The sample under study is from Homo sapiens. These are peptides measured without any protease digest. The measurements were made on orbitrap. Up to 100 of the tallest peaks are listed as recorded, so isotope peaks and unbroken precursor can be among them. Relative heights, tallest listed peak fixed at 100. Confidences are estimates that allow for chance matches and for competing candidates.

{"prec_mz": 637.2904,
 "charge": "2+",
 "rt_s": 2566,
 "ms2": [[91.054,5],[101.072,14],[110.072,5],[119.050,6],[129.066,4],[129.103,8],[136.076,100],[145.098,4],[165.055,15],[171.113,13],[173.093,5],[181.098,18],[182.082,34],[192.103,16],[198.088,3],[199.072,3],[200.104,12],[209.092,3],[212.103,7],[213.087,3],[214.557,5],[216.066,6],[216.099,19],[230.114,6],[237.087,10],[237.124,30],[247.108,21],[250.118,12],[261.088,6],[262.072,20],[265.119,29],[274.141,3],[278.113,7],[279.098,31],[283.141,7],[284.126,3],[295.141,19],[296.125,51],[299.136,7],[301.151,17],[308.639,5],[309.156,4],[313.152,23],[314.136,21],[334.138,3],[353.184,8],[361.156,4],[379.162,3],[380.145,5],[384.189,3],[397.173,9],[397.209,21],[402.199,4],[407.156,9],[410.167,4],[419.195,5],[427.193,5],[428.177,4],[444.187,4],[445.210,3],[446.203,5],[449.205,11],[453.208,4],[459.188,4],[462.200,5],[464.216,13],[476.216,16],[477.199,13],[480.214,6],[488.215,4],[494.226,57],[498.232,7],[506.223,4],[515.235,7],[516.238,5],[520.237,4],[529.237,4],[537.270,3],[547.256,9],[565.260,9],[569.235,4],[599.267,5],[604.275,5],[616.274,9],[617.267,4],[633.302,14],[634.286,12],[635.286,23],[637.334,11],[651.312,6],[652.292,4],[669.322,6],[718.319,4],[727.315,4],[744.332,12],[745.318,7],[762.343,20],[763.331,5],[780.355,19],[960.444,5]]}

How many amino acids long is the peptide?
11 residues.

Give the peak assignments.
182.082 (y1), 296.125 (y2), 397.173 (y3), 494.226 (y4), 265.119 (b2), 464.216 (b4), 565.260 (b5), 652.292 (b6), 780.355 (b7), 278.113 (y2-H2O), 279.098 (y2-NH3), 379.162 (y3-H2O), 380.145 (y3-NH3), 476.216 (y4-H2O), 477.199 (y4-NH3), 604.275 (y5-H2O), 247.108 (b2-H2O), 446.203 (b4-H2O), 547.256 (b5-H2O), 634.286 (b6-H2O), 762.343 (b7-H2O), 763.331 (b7-NH3), 960.444 (b9-H2O), 237.124 (a2), 537.270 (a5), 145.098 (internal-TA-CO), 173.093 (internal-TA), 198.088 (internal-SQ-H2O), 200.104 (internal-AQ), 212.103 (internal-QT-H2O), 216.099 (internal-SQ), 230.114 (internal-QT), 283.141 (internal-TAQ-H2O), 295.141 (internal-SQP-H2O), 301.151 (internal-TAQ), 313.152 (internal-SQP), 402.199 (internal-TAQT), 101.072 (imm(Q)), 136.076 (imm(Y))

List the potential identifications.
YTAQTSQPTNY
Estimated probability: 0.99

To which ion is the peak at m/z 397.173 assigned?
That's y3 at m/z 397.173, in other words the last 3 residues (TNY), charge 1+.